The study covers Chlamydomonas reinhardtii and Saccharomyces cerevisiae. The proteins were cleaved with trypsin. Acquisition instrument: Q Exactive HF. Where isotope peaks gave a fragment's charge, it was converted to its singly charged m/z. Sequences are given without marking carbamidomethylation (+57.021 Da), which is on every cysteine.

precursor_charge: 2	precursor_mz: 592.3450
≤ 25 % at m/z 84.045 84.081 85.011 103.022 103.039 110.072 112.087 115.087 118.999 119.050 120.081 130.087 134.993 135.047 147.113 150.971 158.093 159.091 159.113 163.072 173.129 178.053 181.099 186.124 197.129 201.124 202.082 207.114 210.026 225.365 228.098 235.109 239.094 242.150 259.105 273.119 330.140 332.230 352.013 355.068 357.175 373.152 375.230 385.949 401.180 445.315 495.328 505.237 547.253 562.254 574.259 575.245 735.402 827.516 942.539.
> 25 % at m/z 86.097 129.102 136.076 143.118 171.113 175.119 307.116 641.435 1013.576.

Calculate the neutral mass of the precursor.
1182.675 Da, calculated as (m/z − 1.00728) × 2.

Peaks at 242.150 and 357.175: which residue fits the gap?
For a gap of 115.025, the match is aspartate (D), with residue mass 115.027.

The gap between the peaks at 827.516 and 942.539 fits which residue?
gap=115.023; residue=aspartate (D); residue mass=115.027

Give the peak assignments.
84.081 is imm K-NH3, 86.097 is imm L/I, 129.102 is y1-H2O, 130.087 is y1-NH3, 143.118 is a2, 147.113 is y1, 159.091 is imm W, 171.113 is b2, 242.150 is b3, 332.230 is y3, 357.175 is b4, 373.152 is int. ADW, 445.315 is y4, 495.328 is int. PVLGK, 641.435 is y6, 827.516 is y7, 942.539 is y8, 1013.576 is y9

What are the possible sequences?
AVADWPVLGKK (0.99)